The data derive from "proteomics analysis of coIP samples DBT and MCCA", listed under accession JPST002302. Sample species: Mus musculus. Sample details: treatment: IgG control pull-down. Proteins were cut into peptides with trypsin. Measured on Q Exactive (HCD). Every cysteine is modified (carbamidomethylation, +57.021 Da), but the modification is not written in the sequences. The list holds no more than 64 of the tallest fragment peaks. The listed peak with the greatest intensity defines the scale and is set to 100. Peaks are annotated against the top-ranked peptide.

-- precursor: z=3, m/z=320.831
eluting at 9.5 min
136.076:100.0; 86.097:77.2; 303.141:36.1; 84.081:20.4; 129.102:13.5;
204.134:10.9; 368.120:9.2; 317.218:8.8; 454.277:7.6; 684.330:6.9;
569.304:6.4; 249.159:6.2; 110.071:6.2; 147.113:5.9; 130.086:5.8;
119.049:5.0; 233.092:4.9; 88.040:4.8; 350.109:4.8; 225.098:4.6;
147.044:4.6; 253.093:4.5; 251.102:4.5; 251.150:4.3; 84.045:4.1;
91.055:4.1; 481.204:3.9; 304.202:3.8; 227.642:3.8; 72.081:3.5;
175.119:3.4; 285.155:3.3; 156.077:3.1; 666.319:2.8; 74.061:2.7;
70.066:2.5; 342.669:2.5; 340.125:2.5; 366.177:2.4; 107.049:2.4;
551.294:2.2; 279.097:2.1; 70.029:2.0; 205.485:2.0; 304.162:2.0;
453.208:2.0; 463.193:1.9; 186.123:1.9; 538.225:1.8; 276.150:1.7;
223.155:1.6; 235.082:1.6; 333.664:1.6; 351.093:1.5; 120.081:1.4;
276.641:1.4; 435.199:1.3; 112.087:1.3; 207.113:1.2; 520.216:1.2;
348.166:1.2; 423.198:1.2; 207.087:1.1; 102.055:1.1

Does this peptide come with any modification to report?
Yes. Modification entry: deamidation on N4.

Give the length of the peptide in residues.
Length: 8 residues.

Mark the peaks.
{"147.113": "y1", "74.061": "y1^2", "204.134": "y2", "317.218": "y3", "454.277": "y4", "227.642": "y4^2", "569.304": "y5", "285.155": "y5^2", "684.330": "y6", "342.669": "y6^2", "129.102": "y1-H2O", "130.086": "y1-NH3", "186.123": "y2-H2O", "276.641": "y5-NH3^2", "666.319": "y6-H2O", "333.664": "y6-H2O^2", "249.159": "a2", "223.155": "int HL-CO", "225.098": "int N[Deamidated]H-CO", "251.102": "int YD-CO", "251.150": "int HL", "253.093": "int N[Deamidated]H", "279.097": "int YD", "366.177": "int N[Deamidated]HL", "368.120": "int DN[Deamidated]H", "423.198": "int N[Deamidated]HLG", "481.204": "int DN[Deamidated]HL", "84.081": "immonium K-NH3", "86.097": "immonium L/I", "88.040": "immonium D", "110.071": "immonium H", "136.076": "immonium Y"}

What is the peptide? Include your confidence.
LYDN[Deamidated]HLGK (firm)

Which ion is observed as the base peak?
Identity of m/z 136.076: immonium Y - the immonium ion of tyrosine.

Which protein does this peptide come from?
Myosin-6 (Myh6, Q02566), residues 553 to 560 (other genes whose proteins hold it: 1).